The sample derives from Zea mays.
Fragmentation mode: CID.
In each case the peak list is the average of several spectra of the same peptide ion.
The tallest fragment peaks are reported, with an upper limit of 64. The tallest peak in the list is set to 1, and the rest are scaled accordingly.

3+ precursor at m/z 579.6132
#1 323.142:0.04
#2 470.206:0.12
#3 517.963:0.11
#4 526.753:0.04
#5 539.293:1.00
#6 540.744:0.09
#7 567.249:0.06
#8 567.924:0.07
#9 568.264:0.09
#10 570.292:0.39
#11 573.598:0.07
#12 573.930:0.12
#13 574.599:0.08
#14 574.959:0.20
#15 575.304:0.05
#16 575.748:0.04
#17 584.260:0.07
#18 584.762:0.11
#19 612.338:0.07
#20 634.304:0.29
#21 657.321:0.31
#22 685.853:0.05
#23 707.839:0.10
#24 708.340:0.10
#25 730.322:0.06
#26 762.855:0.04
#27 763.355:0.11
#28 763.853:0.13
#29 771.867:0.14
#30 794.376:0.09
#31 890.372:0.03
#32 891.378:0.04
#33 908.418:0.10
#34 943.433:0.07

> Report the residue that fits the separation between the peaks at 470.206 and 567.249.
The spacing of 97.043 matches proline (P), whose residue mass is 97.053.

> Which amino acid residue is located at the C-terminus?
Residue: arginine (R).

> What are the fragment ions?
{"570.292": "y5", "657.321": "y6 +S", "794.376": "y7 +H", "908.418": "y8 +N", "634.304": "y11++ +PYV", "707.839": "y12++ +F", "771.867": "y13++ +Q", "323.142": "b3 +GHQ", "470.206": "b4 +F", "567.249": "b5 +P", "730.322": "b6 +Y", "943.433": "b8 +VN", "540.744": "b9++ +H", "584.260": "b10++ +S", "891.378": "y8-NH3", "762.855": "y13-H2O++", "763.355": "y13-NH3++", "575.748": "b10-NH3++", "573.598": "prec-H2O+++", "573.930": "prec-NH3+++", "708.340": "y12++ isotope", "763.853": "y13-NH3++ isotope"}

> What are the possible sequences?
{"GHQFPYVNHSPNPSR": "confident, 99%"}

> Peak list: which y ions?
y5, y6, y7, y8, y11, y12 and y13.